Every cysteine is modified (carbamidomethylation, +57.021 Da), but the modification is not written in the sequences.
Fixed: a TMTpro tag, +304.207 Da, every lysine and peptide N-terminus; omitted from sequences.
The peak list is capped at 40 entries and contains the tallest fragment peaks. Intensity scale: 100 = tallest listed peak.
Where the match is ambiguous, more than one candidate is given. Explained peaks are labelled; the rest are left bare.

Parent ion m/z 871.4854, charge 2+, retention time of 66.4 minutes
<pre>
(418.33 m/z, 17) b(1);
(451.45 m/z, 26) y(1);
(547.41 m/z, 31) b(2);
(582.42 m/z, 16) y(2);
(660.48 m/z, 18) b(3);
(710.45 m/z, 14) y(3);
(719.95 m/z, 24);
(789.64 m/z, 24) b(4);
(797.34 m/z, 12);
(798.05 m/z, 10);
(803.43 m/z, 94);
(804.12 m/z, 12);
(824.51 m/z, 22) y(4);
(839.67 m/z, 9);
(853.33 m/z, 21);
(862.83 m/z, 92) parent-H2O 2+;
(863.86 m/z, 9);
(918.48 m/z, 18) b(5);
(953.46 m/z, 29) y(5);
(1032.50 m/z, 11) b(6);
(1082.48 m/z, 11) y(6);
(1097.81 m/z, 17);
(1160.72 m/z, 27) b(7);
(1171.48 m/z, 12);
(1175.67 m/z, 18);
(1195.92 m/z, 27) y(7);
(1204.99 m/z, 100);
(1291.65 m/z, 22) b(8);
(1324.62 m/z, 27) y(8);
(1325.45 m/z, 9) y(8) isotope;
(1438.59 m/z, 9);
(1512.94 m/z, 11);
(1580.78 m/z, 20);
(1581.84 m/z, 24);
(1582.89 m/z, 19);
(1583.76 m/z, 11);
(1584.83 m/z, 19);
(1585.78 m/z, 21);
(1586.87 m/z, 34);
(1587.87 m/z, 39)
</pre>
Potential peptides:
1. LELEENQMK: almost certain, 99%
Calculated mass: 1740.9577 Da
Mass error: -0.8 ppm
Bonds covered: 8 of 8
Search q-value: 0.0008
Protein match: ATP-binding cassette sub-family F member 2 (ABCF2, Q9UG63)
Protein positions: 318-326
Observed mass: 1740.956 Da

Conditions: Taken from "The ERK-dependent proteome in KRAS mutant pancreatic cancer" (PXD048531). Sample: Homo sapiens. Digestion of the proteins employed trypsin. Instrument: Orbitrap Fusion Lumos; fragmentation: CID. Fragment tolerance: 0.5 m/z.